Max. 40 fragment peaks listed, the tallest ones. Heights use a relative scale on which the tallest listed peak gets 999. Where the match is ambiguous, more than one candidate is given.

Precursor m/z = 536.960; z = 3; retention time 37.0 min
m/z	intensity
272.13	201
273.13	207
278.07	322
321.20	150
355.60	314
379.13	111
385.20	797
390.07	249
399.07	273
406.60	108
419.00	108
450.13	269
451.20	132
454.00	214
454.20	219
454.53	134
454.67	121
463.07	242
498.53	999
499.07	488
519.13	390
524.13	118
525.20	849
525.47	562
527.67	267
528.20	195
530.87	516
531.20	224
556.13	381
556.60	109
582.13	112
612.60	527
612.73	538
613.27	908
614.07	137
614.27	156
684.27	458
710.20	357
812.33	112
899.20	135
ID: (tmtpro)-NYQSQADIPIR (confidence 99%)
Theoretical neutral mass: 1607.8592 Da | Bonds covered: 8 of 10 | From protein: Zinc finger protein 638 (ZNF638, Q14966) | Organism: Homo sapiens | Measured neutral mass: 1607.858 Da | Order not fixed by the main ion series: P9-R11
Matched peaks:
y3: 385.20
y5: 613.27
y6: 684.27
y7: 812.33
y7++: 406.60
y8++: 450.13
b1: 419.00
b2: 582.13
b3: 710.20
b5++: 463.07
b6++: 499.07
b7++: 556.13
b8++: 612.73
b5-H2O++: 454.20
prec-H2O+++: 530.87

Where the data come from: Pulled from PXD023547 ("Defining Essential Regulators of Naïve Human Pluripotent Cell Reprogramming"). Sample source (organism): Homo sapiens. The study identifies regulators of human primed-to-naïve pluripotent stem cell reprogramming using a genome-wide CRISPR screen. The mass spectrometry part uses qPLEX-RIME to compare chromatin-bound interactors of the PRC1.3 subunit PCGF3 in primed cells, primed cells after 48 hours in 5i/L/A reprogramming medium, naïve cells and primed cells lacking PCGF3/5, multiplexed with TMT 16-plex. Sample conditions: material: pluripotent stem cell chromatin; extract: anti-PCGF3+5 chromatin immunoprecipitation (RIME). Enzyme: trypsin. Instrument = Orbitrap Fusion Lumos; fragmentation = CID. Fragment masses are of low resolution, good to about 0.5 m/z.